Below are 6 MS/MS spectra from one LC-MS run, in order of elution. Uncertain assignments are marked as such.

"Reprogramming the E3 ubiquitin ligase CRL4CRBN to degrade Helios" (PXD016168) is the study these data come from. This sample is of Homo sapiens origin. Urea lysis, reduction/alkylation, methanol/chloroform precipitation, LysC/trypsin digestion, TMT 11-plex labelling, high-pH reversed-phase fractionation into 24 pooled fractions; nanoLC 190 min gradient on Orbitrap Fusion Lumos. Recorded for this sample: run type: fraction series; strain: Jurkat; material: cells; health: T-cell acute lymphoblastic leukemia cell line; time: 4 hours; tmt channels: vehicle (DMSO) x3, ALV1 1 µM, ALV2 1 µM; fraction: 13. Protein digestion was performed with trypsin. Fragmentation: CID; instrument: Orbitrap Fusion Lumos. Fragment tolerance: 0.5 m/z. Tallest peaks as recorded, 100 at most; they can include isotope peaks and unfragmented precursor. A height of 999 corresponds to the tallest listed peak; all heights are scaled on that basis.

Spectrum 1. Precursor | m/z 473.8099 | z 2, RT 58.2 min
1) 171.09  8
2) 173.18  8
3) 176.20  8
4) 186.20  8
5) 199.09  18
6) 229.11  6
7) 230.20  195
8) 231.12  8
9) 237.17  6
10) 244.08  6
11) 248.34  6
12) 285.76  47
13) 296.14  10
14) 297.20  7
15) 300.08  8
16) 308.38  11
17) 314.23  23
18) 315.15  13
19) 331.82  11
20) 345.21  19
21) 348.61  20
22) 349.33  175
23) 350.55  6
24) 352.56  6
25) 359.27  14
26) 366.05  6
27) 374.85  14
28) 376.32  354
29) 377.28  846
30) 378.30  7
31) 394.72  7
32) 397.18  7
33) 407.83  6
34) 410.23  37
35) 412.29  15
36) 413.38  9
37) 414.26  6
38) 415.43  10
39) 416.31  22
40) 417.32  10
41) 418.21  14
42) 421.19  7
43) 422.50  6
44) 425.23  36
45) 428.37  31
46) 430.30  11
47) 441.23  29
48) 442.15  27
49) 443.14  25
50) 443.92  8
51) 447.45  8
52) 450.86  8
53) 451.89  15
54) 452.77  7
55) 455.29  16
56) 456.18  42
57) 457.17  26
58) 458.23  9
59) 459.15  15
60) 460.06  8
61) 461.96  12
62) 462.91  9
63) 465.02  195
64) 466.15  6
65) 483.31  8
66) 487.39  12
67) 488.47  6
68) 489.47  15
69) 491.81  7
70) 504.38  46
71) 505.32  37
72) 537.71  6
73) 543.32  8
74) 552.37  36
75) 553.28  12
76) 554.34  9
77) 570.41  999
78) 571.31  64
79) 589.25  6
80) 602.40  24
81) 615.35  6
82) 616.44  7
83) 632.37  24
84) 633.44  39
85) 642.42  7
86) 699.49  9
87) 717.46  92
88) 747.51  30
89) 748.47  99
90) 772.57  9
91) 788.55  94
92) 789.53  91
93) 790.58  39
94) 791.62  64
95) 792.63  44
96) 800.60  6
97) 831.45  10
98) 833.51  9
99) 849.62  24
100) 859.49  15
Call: unassigned

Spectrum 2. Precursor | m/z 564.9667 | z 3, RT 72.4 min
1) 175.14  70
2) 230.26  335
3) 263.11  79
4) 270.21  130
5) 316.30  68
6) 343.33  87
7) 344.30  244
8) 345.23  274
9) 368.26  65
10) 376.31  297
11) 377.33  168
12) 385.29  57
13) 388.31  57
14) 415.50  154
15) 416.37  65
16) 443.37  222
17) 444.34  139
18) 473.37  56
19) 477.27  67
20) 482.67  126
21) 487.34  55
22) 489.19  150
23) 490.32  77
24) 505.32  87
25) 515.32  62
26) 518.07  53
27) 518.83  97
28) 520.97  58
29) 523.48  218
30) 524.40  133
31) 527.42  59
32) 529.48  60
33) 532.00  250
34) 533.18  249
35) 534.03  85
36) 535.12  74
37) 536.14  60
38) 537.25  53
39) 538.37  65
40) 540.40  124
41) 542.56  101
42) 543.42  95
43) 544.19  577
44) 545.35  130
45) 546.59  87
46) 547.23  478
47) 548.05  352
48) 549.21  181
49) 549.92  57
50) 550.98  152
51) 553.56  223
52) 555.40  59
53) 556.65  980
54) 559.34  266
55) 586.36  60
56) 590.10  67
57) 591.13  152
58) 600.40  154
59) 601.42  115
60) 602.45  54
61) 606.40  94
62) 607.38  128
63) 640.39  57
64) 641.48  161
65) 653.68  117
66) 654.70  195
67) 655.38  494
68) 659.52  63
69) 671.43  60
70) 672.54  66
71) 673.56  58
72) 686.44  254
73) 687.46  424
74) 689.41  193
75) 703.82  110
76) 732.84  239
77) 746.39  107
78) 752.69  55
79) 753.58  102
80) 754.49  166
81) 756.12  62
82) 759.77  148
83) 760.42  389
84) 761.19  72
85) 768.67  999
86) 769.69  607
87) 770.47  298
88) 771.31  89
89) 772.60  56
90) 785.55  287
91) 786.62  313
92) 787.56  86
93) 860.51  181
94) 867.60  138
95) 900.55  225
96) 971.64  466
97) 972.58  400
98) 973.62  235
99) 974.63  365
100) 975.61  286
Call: unknown

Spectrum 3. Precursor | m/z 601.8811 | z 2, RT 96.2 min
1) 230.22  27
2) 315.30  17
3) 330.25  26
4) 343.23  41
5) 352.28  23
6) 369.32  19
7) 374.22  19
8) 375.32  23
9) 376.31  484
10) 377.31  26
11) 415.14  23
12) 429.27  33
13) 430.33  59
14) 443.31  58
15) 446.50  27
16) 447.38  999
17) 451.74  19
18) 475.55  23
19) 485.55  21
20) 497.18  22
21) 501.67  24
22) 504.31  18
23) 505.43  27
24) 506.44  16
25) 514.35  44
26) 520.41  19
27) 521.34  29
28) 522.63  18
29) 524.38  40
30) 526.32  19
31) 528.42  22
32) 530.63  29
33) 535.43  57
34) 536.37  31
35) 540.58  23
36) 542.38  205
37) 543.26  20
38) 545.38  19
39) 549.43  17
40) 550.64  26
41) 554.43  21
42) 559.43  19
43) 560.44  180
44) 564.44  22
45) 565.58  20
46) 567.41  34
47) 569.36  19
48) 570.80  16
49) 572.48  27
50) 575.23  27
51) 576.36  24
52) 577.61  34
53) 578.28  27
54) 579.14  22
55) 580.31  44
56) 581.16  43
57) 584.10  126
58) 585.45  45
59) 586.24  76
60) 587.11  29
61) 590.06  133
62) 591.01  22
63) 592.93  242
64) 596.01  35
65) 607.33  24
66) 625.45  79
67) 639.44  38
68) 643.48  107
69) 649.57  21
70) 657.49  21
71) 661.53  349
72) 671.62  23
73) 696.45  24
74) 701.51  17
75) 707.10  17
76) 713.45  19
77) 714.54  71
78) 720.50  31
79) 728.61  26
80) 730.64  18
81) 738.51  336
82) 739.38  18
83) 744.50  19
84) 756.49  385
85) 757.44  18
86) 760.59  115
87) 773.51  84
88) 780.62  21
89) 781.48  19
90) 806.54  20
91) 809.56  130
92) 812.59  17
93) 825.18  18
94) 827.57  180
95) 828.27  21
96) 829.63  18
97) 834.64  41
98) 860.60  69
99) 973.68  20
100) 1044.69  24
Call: unknown

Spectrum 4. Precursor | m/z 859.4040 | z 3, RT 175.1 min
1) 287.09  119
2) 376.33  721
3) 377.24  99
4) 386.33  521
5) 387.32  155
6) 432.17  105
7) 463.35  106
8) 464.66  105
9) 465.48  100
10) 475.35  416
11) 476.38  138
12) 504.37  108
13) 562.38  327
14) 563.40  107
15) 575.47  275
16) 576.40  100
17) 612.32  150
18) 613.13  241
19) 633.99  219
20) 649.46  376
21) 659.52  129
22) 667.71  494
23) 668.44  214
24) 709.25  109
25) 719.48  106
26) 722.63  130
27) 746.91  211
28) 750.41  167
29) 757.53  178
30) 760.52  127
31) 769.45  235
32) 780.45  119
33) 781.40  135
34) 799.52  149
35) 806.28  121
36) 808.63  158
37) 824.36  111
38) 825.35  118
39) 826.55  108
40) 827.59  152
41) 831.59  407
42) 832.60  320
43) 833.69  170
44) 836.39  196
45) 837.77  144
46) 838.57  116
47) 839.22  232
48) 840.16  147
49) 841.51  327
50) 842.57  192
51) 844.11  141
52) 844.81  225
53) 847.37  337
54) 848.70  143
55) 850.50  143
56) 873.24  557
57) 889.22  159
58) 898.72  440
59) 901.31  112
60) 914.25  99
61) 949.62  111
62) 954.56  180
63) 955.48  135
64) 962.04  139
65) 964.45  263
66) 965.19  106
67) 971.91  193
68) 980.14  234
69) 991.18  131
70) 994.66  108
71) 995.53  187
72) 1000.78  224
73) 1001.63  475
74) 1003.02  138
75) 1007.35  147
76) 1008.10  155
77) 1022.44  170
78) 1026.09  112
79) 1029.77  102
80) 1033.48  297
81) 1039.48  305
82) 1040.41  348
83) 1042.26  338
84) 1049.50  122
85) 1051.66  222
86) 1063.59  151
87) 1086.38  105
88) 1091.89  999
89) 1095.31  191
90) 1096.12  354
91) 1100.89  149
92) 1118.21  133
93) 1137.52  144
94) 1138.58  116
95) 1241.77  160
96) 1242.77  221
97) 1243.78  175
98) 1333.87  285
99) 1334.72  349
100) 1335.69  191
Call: not identified

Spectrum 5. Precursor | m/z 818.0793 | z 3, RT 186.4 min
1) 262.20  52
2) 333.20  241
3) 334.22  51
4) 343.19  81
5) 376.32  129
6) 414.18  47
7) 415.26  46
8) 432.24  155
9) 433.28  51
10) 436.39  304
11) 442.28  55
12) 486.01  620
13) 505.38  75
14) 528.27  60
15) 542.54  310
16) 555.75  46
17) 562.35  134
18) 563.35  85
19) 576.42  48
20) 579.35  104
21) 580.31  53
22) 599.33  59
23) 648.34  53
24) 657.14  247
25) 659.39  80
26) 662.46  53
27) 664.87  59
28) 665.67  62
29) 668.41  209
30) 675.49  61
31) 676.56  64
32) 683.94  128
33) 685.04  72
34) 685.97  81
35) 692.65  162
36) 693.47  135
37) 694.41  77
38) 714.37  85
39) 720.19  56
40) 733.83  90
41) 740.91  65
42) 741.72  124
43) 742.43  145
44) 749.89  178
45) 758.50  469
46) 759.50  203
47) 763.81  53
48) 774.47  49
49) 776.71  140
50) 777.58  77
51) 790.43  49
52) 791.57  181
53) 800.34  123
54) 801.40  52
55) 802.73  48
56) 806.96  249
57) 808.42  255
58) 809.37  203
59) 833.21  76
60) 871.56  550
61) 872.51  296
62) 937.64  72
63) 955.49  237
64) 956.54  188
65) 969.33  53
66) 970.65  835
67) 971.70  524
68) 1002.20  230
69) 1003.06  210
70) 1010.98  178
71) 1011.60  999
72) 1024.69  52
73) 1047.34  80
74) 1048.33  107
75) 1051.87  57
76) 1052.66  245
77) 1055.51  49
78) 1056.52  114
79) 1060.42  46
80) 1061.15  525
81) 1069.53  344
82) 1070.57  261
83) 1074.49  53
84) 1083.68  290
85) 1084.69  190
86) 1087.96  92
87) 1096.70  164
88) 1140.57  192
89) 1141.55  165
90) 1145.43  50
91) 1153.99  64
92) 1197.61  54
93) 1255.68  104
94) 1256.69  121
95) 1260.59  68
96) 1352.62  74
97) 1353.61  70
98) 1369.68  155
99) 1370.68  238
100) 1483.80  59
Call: no reliable match

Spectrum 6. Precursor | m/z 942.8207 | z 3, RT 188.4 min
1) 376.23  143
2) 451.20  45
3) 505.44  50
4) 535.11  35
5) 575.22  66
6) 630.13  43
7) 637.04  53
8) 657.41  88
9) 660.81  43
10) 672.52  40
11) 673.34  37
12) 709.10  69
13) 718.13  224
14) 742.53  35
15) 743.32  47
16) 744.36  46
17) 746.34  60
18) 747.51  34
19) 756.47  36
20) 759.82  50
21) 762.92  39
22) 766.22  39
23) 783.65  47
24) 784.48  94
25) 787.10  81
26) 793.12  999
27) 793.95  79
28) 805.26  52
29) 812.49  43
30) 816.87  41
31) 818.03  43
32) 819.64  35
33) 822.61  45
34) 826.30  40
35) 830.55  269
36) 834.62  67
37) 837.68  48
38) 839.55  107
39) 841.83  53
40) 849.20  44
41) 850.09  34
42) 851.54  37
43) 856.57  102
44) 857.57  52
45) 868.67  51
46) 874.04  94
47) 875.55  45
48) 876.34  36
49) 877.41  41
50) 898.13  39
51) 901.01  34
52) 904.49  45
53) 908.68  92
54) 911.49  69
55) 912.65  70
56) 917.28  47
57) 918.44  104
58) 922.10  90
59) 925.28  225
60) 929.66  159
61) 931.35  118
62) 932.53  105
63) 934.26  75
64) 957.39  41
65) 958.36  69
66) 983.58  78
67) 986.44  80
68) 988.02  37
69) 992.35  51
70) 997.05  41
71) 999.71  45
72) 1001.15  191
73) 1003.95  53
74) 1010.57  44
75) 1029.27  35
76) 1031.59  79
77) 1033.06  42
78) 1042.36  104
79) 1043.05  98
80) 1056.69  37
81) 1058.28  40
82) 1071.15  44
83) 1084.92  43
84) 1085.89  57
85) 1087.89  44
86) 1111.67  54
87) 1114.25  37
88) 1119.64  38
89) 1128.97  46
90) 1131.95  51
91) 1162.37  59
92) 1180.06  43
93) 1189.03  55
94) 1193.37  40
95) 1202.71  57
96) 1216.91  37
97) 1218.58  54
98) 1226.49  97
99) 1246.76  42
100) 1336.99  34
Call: no reliable match